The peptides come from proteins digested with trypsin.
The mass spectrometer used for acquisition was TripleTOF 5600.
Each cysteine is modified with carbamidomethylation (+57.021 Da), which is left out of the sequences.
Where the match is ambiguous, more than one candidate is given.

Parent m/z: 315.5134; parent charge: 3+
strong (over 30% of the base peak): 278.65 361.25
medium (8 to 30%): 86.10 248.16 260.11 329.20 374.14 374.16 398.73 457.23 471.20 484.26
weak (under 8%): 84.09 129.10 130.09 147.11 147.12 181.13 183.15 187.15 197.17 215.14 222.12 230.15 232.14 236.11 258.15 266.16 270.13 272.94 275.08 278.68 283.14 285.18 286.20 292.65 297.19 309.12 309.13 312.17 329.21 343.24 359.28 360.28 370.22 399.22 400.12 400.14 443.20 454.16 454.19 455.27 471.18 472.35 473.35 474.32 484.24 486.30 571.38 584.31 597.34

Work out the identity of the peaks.
y1 +K 147.11; y2 +T 248.16; y3 +I 361.25; y3^2 181.13; y4 +I 474.32; y5 +P 571.38; y5^2 286.20; b2 +VC 260.11; b3 +N 374.16; b4 +P 471.20; y1-18 129.10; y1-17 130.09; y2-18 230.15; int. IT-28 187.15; int. IT 215.14; int. CN 275.08

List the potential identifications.
VCNPIITK, probability 0.99

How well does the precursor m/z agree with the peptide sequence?
The theoretical value, m/z 315.5126, yields a relative error of +2.4 ppm.

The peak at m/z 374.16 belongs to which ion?
m/z 374.16, ion b3, the first 3 residues (VCN), charge 1+.

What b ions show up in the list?
b2, b3 and b4.

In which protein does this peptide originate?
Heat shock cognate 71 kDa protein (HSPA8, P11142), residues 602 to 609.